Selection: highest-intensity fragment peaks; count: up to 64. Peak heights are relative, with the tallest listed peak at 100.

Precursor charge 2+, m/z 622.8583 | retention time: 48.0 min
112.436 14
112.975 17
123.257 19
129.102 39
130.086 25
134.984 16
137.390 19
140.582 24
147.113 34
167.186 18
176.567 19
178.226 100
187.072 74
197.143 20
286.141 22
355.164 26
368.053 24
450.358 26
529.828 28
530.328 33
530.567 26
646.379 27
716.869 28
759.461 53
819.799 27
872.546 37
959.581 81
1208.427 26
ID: GEVSILKEELK, firm
Modified residues: none | Theoretical neutral mass: 1243.7024 Da | Precursor error: -0.3 ppm | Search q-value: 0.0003 | From protein: Uncharacterized protein (PBANKA_1244200, A0A509AP63) | Order not shown by the fragments: G1-E2, K7-L10
Explained peaks:
- y1-H2O, 129.102
- y1-NH3, 130.086
- y1, 147.113
- b2, 187.072
- b3, 286.141
- b4-H2O, 355.164
- y9(2+), 529.828
- y9(2+) 13C, 530.328
- y5, 646.379
- y6, 759.461
- y7, 872.546
- y8, 959.581

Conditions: Sampled organism(s): Plasmodium berghei ANKA. Recorded for this sample: strain: ANKA. Proteolysis was carried out with trypsin. The instrument was Orbitrap Fusion Lumos.